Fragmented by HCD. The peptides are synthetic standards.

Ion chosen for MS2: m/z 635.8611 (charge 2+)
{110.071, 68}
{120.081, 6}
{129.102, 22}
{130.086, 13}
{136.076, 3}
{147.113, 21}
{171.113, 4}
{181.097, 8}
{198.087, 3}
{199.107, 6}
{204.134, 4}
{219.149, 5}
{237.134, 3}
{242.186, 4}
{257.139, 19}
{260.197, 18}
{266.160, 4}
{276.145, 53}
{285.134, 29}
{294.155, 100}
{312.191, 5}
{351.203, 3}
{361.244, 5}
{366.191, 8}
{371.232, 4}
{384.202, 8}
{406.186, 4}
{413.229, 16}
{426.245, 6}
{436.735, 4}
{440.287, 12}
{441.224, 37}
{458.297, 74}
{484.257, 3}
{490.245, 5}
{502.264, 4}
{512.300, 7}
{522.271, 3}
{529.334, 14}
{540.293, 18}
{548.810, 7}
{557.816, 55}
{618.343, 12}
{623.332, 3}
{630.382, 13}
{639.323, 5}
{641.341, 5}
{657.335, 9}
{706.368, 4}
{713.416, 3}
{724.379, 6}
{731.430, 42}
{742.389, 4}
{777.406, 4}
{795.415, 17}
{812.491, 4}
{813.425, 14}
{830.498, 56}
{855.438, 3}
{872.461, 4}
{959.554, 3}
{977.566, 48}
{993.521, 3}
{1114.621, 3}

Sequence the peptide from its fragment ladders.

Neutral mass 1269.708 Da (precursor m/z 635.8611, 2+).

Start at 19.018 (water plus a proton) and follow the y series from the C-terminus:
y1 147.113: +128.095 = K
y2 260.197: +113.084 = L/I
y3 361.244: +101.047 = T
y4 458.297: +97.053 = P
y5 529.334: +71.037 = A
y6 630.382: +101.048 = T
y7 731.430: +101.048 = T
y8 830.498: +99.068 = V
y9 977.566: +147.068 = F
y10 1114.621: +137.055 = H
Remaining mass between the last y ion and MH+: 156.09 = possibly R, or G + V

b ladder (N-terminus first), start = proton (1.007):
b ion 294.155: +293.148 = possibly H + R
b ion 441.224: +147.069 = F
b ion 540.293: +99.069 = V
b ion 641.341: +101.048 = T
b ion 742.389: +101.048 = T
b ion 813.425: +71.036 = A

From these steps alone: [156.09 Da]HFVTTAPTLK. Each L may be isoleucine.

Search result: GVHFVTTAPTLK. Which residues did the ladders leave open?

156.09: GV, 156.090 by calculation
Calculated mass 1269.708 Da; observed 1269.708 Da.

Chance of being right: 99%
Labelled peaks: {"immonium H": 110.071, "immonium F": 120.081, "a2": 129.102, "y1-NH3": 130.086, "y1": 147.113, "int(PT-CO)": 171.113, "int(PT-H2O)": 181.097, "int(PT)": 199.107, "int(VH)": 237.134, "y2-H2O": 242.186, "int(HF-CO)": 257.139, "y2": 260.197, "a3": 266.160, "b3-H2O": 276.145, "int(HF)": 285.134, "b3": 294.155, "int(PTL)": 312.191, "y3": 361.244, "int(VHF)": 384.202, "a4": 413.229, "y4-H2O": 440.287, "b4": 441.224, "y4": 458.297, "a5": 512.300, "y5": 529.334, "b5": 540.293, "y10-H2O^2": 548.810, "y10^2": 557.816, "b6-H2O": 623.332, "y6": 630.382, "b6": 641.341, "y7-H2O": 713.416, "b7-H2O": 724.379, "y7": 731.430, "b7": 742.389, "b8-H2O": 795.415, "y8-H2O": 812.491, "b8": 813.425, "y8": 830.498, "y9-H2O": 959.554, "y9": 977.566, "b10-H2O": 993.521, "y10": 1114.621}